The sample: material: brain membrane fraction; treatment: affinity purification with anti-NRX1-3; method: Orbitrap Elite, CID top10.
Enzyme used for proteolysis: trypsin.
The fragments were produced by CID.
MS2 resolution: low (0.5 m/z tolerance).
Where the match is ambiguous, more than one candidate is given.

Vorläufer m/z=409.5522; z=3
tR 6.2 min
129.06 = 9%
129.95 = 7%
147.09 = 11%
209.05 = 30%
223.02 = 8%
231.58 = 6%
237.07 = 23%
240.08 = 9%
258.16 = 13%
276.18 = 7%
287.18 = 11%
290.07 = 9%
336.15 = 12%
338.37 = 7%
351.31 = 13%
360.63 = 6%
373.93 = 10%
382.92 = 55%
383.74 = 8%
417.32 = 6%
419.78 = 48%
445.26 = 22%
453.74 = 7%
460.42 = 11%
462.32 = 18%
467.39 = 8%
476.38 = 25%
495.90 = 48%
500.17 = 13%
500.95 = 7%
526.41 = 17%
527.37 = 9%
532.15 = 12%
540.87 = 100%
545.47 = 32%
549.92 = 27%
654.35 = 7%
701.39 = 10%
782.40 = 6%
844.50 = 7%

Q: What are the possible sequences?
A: HVAHQQHIEK 99%

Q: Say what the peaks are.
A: 129.06 y1-H2O+; 147.09 y1+; 209.05 a2+; 223.02 b4++; 237.07 b2+; 258.16 y2-H2O+; 276.18 y2+; 287.18 b5++; 290.07 b3-H2O+; 351.31 b6++; 382.92 y6-H2O++; 417.32 a4+; 419.78 b7++; 445.26 b4+; 460.42 y7++; 467.39 b8-H2O++; 476.38 b8++; 495.90 y8++; 526.41 y4+; 540.87 b9++; 545.47 y9++; 654.35 y5+; 701.39 b6+; 782.40 y6+

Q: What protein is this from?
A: Gap junction beta-1 protein (Gjb1, P28230, Mus musculus), residues 94 to 103.

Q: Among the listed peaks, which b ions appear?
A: b2, b4, b5, b6, b7, b8 and b9.

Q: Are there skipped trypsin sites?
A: None were missed.